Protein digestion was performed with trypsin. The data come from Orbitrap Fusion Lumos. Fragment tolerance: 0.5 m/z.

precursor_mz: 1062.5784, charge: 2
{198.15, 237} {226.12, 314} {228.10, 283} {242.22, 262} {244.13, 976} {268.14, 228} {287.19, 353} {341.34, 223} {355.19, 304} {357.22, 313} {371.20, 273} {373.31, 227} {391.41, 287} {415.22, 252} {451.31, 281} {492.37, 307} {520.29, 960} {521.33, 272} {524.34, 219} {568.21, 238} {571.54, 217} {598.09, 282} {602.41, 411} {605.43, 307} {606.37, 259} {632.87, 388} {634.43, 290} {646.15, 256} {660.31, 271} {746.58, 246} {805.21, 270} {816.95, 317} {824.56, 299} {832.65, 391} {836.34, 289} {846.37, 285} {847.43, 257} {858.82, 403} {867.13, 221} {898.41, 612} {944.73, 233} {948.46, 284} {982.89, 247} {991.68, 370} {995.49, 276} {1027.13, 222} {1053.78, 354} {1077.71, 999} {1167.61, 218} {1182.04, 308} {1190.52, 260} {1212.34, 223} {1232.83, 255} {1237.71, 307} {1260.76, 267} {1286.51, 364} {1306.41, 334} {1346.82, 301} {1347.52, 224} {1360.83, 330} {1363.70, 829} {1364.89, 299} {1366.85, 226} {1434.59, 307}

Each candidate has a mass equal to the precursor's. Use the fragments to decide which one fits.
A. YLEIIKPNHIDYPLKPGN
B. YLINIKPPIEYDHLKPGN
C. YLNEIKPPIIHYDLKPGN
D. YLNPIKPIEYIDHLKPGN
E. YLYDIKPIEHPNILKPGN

Result: C, YLNEIKPPIIHYDLKPGN. b and y ions that find a matching peak: 5 for A, 3 for B, 11 for C, 4 for D and 3 for E.

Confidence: 98%
Identified fragments:
ion	m/z
y3	287.19
b3-H2O	373.31
b3	391.41
y4	415.22
b4	520.29
b4 iso1	521.33
y13++	746.58
precursor-H2O++	1053.78
y12	1363.70
y12 iso1	1364.89